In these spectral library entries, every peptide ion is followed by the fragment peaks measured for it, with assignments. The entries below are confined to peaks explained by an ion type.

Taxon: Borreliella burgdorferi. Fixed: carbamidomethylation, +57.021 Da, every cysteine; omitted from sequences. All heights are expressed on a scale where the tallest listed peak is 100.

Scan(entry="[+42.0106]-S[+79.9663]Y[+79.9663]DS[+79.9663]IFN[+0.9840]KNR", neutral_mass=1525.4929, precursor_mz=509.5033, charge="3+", mz_values=[84.082, 86.098, 87.057, 120.082, 136.077, 158.094, 175.121, 399.237, 400.230, 417.250, 515.264, 532.279, 662.329, 679.348, 792.439], intensity_values=[27, 100, 2, 45, 32, 6, 18, 3, 2, 15, 2, 16, 1, 22, 2], label=["imm. K-NH3", "imm. L/I", "imm. N", "imm. F", "imm. Y", "y1-NH3", "y1", "y3-H2O", "y3-NH3", "y3", "y4-NH3", "y4", "y5-NH3", "y5", "y6"])
Estimated probability: 95%